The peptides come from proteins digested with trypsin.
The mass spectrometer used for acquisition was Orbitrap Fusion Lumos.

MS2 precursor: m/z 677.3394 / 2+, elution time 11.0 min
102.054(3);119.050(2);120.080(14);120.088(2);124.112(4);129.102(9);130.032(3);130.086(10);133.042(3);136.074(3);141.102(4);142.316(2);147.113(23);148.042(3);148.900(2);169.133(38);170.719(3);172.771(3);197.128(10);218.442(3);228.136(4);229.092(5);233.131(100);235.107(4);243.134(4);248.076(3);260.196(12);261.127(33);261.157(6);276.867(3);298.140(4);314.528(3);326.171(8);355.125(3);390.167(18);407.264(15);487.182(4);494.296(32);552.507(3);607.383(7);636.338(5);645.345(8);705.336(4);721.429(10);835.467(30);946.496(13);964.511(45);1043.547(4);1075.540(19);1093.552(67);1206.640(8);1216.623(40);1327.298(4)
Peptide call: M(+15.99)LEENNLSFLK
Confidence: confident
Chemical formula: C59H96N14O20S
Theoretical neutral mass: 1352.6646 Da
Mass error: -0.3 ppm
Explained intensity: 75%
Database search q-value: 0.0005
Measured neutral mass: 1352.664 Da
Order not shown by the fragments: none
Fragment assignments: {"y1": 147.113, "y2": 260.196, "y3": 407.264, "y4": 494.296, "y5": 607.383, "y6": 721.429, "y7": 835.467, "y8": 964.511, "y9": 1093.552, "y10": 1206.640, "b2": 261.127, "b3": 390.167, "y1-H2O": 129.102, "y1-NH3": 130.086, "y8-H2O": 946.496, "y9-H2O": 1075.540, "b2-CH4SO": 197.128, "b3-CH4SO": 326.171, "a2": 233.131, "internal NL": 228.136, "internal NN": 229.092, "internal SF": 235.107, "internal LE": 243.134, "Imm-E": 102.054, "Imm-F": 120.080}